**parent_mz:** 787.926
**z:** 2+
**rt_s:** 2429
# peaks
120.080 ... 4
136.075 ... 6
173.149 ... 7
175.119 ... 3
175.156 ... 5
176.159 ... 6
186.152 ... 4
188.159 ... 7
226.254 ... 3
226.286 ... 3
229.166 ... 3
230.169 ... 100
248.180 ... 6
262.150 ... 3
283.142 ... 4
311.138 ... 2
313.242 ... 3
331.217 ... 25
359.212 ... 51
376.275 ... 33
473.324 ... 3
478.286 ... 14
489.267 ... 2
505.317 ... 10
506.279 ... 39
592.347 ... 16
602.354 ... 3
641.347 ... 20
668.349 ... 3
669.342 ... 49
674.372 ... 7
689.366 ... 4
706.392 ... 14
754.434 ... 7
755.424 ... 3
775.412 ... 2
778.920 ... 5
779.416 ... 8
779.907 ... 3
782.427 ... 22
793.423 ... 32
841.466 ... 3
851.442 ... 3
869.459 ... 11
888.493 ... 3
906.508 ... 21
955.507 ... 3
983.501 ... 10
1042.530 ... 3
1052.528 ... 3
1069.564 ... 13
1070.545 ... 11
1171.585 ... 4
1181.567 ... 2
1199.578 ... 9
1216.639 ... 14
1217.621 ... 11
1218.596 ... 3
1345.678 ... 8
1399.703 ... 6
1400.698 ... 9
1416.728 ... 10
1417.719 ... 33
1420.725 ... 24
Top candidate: [TMT6plex]-EFYLSNSEK[TMT6plex] (99%)
Theoretical neutral mass: 1573.8394 Da
Intensity explained: 74%
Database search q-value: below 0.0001
Protein match: Palmitoyltransferase ZDHHC20 (ZDHHC20, Q5W0Z9)
Protein positions: 83-91
Measured neutral mass: 1573.837 Da
Order not fixed by the main ion series: none
Ion assignments: 120.080 -> immonium F, 136.075 -> immonium Y, 230.169 -> cleaved tag, 283.142 -> internal FY-CO, 311.138 -> internal FY, 331.217 -> a1, 359.212 -> b1, 376.275 -> y1, 478.286 -> a2, 505.317 -> y2, 506.279 -> b2, 592.347 -> y3, 641.347 -> a3, 669.342 -> b3, 689.366 -> y4-NH3, 706.392 -> y4, 754.434 -> a4, 775.412 -> y5-H2O, 778.920 -> parent-H2O²⁺, 779.416 -> parent-NH3²⁺, 782.427 -> b4, 793.423 -> y5, 841.466 -> a5, 851.442 -> b5-H2O, 869.459 -> b5, 888.493 -> y6-H2O, 906.508 -> y6, 955.507 -> a6, 983.501 -> b6, 1052.528 -> b7-H2O, 1069.564 -> y7, 1171.585 -> a8, 1181.567 -> b8-H2O, 1199.578 -> b8, 1216.639 -> y8

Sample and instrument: This sample is of Homo sapiens origin. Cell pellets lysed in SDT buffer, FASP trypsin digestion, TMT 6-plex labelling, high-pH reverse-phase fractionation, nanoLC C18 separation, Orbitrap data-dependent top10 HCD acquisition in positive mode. Recorded for this sample: strain: SaOS-2; material: osteosarcoma cells; tmt mix: MST4 overexpression and empty vector control, three replicates each. Protease for the digest: trypsin. The measurements used Orbitrap Fusion as the mass spectrometer and HCD for fragmentation.